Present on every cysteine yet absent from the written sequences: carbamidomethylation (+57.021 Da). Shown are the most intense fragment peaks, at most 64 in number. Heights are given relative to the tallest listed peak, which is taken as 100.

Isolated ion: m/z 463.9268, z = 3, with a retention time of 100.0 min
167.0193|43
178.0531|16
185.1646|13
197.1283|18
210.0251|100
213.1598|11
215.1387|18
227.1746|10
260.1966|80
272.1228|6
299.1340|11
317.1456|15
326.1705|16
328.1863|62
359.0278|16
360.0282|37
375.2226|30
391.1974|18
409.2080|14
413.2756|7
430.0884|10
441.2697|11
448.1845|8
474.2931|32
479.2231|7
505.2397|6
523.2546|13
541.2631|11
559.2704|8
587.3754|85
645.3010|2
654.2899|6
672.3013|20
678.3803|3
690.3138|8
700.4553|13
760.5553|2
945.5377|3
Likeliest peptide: ELTTNMIIVDLK, probability 50%; else ELTTNMILVDLK, probability 50%
Leucine and isoleucine cannot be told apart here.
Ions assigned under the best match: 185.1646 IV-CO internal | 213.1598 IV internal | 215.1387 a2 | 227.1746 II internal | 260.1966 y2 | 299.1340 TTN-H2O internal | 317.1456 TTN internal | 326.1705 b3-H2O | 328.1863 IVD internal | 375.2226 y3 | 441.2697 IIVD internal | 448.1845 TTNM internal | 474.2931 y4 | 541.2631 b5-H2O | 559.2704 b5 | 587.3754 y5 | 672.3013 b6-H2O | 690.3138 b6 | 700.4553 y6 | 945.5377 y8

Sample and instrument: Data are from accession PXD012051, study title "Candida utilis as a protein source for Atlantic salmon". Sample organism: Salmo salar. Digestion enzyme: trypsin. The instrument used was Q Exactive.